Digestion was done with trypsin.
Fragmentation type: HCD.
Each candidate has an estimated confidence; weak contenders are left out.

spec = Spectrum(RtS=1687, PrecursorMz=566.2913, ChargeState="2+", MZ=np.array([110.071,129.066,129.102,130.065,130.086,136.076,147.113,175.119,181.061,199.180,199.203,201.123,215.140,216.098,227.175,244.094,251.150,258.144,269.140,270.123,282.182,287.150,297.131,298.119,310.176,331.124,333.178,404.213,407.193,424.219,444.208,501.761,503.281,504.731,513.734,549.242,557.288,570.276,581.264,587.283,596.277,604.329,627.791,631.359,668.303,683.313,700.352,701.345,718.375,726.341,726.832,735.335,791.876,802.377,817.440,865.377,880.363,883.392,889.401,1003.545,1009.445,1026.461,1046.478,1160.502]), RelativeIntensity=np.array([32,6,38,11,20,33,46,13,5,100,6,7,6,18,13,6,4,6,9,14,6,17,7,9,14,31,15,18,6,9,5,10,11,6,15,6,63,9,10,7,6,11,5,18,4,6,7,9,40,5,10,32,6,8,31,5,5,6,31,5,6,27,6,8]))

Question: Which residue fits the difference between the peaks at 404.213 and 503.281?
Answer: Here the gap is 99.068, a match for valine (V) with its residue mass of 99.068.

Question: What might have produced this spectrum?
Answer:
- QWVNTVAGEK - 0.99

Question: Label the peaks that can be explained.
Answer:
- 129.102: y1-H2O
- 130.086: y1-NH3
- 147.113: y1
- 258.144: y2-H2O
- 287.150: a2
- 297.131: b2-H2O
- 298.119: b2-NH3
- 333.178: y3
- 404.213: y4
- 503.281: y5
- 557.288: p-H2O^2
- 604.329: y6
- 701.345: y7-NH3
- 718.375: y7
- 817.440: y8

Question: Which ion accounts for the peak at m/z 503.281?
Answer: mz=503.281; ion=y5; description=the last 5 residues (VAGEK), charge 1+

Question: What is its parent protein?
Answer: Haptoglobin (Hp, Q61646, Mus musculus), residues 73 to 82.

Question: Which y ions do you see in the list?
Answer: y1, y3, y4, y5, y6, y7 and y8.

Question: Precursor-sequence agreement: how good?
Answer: The theoretical m/z is 566.2933, which gives an error of -3.5 ppm.